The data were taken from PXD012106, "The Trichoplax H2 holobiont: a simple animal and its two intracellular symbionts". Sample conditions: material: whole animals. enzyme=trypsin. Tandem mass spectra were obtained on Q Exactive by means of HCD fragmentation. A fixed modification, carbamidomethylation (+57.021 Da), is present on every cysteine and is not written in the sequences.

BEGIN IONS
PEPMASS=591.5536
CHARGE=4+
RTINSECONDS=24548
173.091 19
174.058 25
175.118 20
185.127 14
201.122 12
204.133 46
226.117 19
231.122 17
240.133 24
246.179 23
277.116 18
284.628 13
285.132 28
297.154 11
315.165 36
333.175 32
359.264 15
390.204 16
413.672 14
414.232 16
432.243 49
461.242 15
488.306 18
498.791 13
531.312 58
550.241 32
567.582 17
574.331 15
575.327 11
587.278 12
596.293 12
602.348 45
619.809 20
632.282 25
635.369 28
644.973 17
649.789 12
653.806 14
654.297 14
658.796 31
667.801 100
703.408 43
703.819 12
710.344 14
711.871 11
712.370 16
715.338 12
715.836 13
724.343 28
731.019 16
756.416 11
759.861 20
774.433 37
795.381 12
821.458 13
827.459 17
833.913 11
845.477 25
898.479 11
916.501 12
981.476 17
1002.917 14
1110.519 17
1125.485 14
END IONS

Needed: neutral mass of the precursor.
Mass (neutral) 2362.185 Da, computed as (m/z − 1.00728) × 4.

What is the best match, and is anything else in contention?
HFQKFEDTTEALAAATAVVEGK (prob. 99%)

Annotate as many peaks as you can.
173.091 [internal AT]; 185.127 [internal AL]; 204.133 [y2]; 277.116 [internal FE]; 285.132 [b2]; 315.165 [y3-H2O]; 333.175 [y3]; 414.232 [y4-H2O]; 432.243 [y4]; 531.312 [y5]; 602.348 [y6]; 632.282 [b10(2+)]; 658.796 [b11-H2O(2+)]; 667.801 [b11(2+)]; 715.338 [b12-H2O(2+)]; 715.836 [b12-NH3(2+)]; 724.343 [b12(2+)]; 756.416 [y8-H2O]; 759.861 [b13(2+)]; 774.433 [y8]; 795.381 [b14(2+)]; 827.459 [y9-H2O]; 845.477 [y9]; 916.501 [y10]

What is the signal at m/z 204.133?
Peak at m/z 204.133, assigned y2: the last 2 residues (GK), charge 1+.

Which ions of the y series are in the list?
y2, y3, y4, y5, y6, y8, y9 and y10.

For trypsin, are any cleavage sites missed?
1, on the C-terminal side of K4.

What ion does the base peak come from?
m/z 667.801 is identified as b11(2+), representing the first 11 residues (HFQKFEDTTEA), charge 2+.